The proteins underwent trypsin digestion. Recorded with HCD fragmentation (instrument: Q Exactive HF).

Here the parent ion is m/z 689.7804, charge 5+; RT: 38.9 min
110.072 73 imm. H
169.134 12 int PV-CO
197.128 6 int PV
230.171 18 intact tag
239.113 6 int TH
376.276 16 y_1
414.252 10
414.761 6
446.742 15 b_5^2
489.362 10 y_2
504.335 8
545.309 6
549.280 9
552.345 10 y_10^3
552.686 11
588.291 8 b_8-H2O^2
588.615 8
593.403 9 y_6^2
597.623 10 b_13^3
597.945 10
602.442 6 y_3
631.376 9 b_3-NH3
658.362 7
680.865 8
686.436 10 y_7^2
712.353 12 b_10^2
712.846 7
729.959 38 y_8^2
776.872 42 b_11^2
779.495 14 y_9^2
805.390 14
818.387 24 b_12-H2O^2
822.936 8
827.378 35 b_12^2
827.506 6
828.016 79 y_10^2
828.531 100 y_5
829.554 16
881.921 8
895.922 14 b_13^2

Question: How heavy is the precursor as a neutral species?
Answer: 3443.866 Da, obtained as 5 × (m/z − 1.00728).

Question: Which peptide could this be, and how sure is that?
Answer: [+229.1629]-VYREDETATEETHPVSWK[+229.1629]PEIIK[+229.1629] (prob. 99%)

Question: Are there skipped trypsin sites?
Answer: 1 in total, after R3.

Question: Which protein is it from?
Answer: Pleiotropic regulator 1 (Plrg1, Q9WUC8), residues 488 to 510.

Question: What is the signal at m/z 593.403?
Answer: You are looking at y_6^2 at m/z 593.403, which corresponds to the last 6 residues (KPEIIK), charge 2+.

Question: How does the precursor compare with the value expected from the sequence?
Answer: The computed m/z is 689.7782; the error is therefore +3.2 ppm.